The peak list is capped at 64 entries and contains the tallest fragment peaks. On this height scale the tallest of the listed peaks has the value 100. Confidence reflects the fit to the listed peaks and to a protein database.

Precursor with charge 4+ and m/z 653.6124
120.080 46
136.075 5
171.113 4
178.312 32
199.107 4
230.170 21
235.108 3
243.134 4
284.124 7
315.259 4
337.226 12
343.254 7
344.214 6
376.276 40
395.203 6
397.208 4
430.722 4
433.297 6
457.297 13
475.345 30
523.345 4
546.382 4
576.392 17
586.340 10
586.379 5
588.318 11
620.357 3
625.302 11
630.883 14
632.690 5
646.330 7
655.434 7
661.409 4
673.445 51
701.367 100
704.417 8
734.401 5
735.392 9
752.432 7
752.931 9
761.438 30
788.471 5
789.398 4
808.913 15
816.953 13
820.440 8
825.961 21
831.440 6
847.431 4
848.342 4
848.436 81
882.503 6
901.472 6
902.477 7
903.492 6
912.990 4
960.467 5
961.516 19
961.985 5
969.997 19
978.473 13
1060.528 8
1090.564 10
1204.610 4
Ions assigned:
m/z 120.080: immonium F
m/z 171.113: internal-PT-CO
m/z 199.107: internal-PT
m/z 230.170: intact tag
m/z 243.134: internal-IE
m/z 337.226: y4++
m/z 344.214: b1
m/z 376.276: y1
m/z 457.297: b2
m/z 475.345: y2
m/z 576.392: y3
m/z 586.340: b3
m/z 588.318: internal-K[TMT6plex]DD
m/z 620.357: internal-FK[TMT6plex]D
m/z 630.883: y7++
m/z 655.434: y4-H2O
m/z 673.445: y4
m/z 701.367: b4
m/z 704.417: y8++
m/z 734.401: internal-NFK[TMT6plex]D
m/z 735.392: internal-FK[TMT6plex]DD
m/z 752.432: y9-H2O++
m/z 752.931: y9-NH3++
m/z 761.438: y9++
m/z 788.471: y5
m/z 816.953: y10-H2O++
m/z 820.440: a5
m/z 825.961: y10++
m/z 848.436: b5
m/z 882.503: y11++
m/z 903.492: y6
m/z 961.516: b6
m/z 969.997: b12++
m/z 1060.528: b14-NH3++
m/z 1090.564: b7
m/z 1204.610: b8
Best candidate: [TMT6plex]-NIEDFLENFK[TMT6plex]DDPTVK[TMT6plex], 0.99
Elemental formula: C110[13C]12H190N23[15N]3O36; Calculated mass: 2610.4150 Da; Explained intensity: 77%; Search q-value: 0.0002; Observed mass: 2610.420 Da

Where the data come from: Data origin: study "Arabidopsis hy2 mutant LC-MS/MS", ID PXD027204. Derived from Arabidopsis thaliana. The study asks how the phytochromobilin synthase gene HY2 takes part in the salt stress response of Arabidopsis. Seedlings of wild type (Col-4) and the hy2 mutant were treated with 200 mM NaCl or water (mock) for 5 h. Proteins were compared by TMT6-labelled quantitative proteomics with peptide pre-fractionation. Sample conditions: strain: Col-4; material: seedlings; genotype: wild type; medium: half-strength Murashige and Skoog, 1% sucrose, agar; fraction: 5. Protease: trypsin. Instrument and fragmentation method: Orbitrap Fusion Lumos, HCD.